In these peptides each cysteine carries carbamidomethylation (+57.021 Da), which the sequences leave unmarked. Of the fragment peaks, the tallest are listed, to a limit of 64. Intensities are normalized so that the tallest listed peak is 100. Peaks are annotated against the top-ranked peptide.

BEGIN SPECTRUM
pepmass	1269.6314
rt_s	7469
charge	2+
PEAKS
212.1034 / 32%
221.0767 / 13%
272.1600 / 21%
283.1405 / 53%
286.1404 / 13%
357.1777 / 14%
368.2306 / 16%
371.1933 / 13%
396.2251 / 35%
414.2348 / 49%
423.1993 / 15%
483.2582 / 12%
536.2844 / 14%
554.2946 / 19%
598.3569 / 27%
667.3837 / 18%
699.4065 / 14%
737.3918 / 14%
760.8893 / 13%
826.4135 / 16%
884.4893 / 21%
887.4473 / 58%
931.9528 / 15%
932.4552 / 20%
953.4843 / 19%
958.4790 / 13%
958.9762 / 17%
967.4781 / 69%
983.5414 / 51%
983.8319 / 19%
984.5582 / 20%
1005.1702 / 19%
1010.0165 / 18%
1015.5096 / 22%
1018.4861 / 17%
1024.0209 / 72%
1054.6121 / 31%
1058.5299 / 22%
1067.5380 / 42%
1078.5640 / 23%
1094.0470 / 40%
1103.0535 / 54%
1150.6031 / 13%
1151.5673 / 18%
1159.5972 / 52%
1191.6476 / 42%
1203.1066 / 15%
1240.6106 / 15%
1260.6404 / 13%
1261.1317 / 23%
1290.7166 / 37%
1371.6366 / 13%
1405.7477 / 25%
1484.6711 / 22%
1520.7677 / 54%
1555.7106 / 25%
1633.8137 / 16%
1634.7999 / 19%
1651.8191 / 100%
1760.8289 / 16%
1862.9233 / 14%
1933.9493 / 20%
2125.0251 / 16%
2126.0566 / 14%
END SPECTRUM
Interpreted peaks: y2 +SD (221.0767) | y9 (887.4473) | y10 +M (1018.4861) | y14 (1484.6711) | y15 +A (1555.7106) | y21 (2125.0251) | b4 (414.2348) | b6 +AL (598.3569) | b7 +T (699.4065) | b9 +NA (884.4893) | b12 +VAH (1191.6476) | b13 +V (1290.7166) | b14 +D (1405.7477) | b15 +D (1520.7677) | b15²⁺ (760.8893) | b16 +M (1651.8191) | b16²⁺ (826.4135) | b18 +PN (1862.9233) | b18²⁺ (931.9528) | b19 +A (1933.9493) | b19²⁺ (967.4781) | b20²⁺ +L (1024.0209) | b21²⁺ +S (1067.5380) | b22²⁺ +A (1103.0535) | b23²⁺ +L (1159.5972) | b24²⁺ +S (1203.1066) | b4-H2O (396.2251) | b16-H2O (1633.8137) | b16-NH3 (1634.7999) | b19-H2O²⁺ (958.4790) | b20-NH3²⁺ (1015.5096) | b21-H2O²⁺ (1058.5299) | b22-H2O²⁺ (1094.0470) | b23-H2O²⁺ (1150.6031) | p-NH3²⁺ (1261.1317) | int PN (212.1034) | int ALS (272.1600) | int PNA (283.1405) | int VAD (286.1404) | int VADA (357.1777) | int ADAL (371.1933) | int AHVD (423.1993) | int PNALS (483.2582) | int PNALSA (554.2946) | b18²⁺ iso1 (932.4552) | b19-H2O²⁺ iso1 (958.9762)
Putative peptide: KVADALTNAVAHVDDMPNALSALSD
Probability correct: 0.99
PTMs: none; Chemical formula: C107H176N30O39S; Monoisotopic mass: 2537.2432 Da; Intensity explained: 79%; Cleavages seen: 18 of 24; Source protein: Hemoglobin subunit alpha (HBA1, P69905); Organism: Homo sapiens; Observed mass: 2537.248 Da

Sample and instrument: This sample is of Homo sapiens origin. Conditions of this sample: material: cord blood-derived erythroid cells; fraction: SCX fraction 4; method: Q Exactive, label-free. Fragment ions were generated by HCD.